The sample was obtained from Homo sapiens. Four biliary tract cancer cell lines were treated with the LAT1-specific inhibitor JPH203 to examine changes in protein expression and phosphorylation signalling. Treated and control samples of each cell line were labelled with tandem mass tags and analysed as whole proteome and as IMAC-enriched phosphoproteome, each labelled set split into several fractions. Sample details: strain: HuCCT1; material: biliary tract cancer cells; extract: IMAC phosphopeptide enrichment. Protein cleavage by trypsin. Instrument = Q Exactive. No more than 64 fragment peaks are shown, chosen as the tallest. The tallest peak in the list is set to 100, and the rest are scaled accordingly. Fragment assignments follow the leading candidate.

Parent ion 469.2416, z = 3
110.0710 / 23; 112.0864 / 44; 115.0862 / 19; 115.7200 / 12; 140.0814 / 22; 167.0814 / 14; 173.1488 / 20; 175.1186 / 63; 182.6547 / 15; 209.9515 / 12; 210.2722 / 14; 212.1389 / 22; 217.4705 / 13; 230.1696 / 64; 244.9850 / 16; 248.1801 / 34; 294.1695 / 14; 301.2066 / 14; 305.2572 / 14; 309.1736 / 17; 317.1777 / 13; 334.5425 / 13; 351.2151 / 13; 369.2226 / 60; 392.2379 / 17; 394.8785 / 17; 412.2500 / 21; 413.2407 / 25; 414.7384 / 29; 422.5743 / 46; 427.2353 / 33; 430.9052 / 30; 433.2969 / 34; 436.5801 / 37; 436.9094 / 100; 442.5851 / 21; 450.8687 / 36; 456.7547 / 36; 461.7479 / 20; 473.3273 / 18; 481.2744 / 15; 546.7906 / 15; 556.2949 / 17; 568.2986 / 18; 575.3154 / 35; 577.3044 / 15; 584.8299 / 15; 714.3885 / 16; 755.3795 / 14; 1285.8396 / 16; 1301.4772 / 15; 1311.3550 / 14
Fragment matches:
- 112.0864: Imm-R-NH3
- 175.1186: y(1)+
- 230.1696: tag ion
- 301.2066: b(1)+
- 309.1736: b(3)++
- 351.2151: y(3)-H2O+
- 369.2226: y(3)+
- 427.2353: b(5)-NH3++
- 436.5801: prec-H3PO4+++
- 714.3885: b(4)+
Likeliest peptide: [TMT6plex]-AC[Carbamidomethyl]RPRS[Phospho]PPR
Probability correct: 0.95
PTMs: a TMT 6/10/11-plex tag on the N-terminus, carbamidomethylation on C2 and phosphorylation on S6; Calculated mass: 1404.7012 Da; Intensity explained: 28%; From protein: Histone RNA hairpin-binding protein (SLBP, Q14493); Residues: 2-10; Protein's organism: Homo sapiens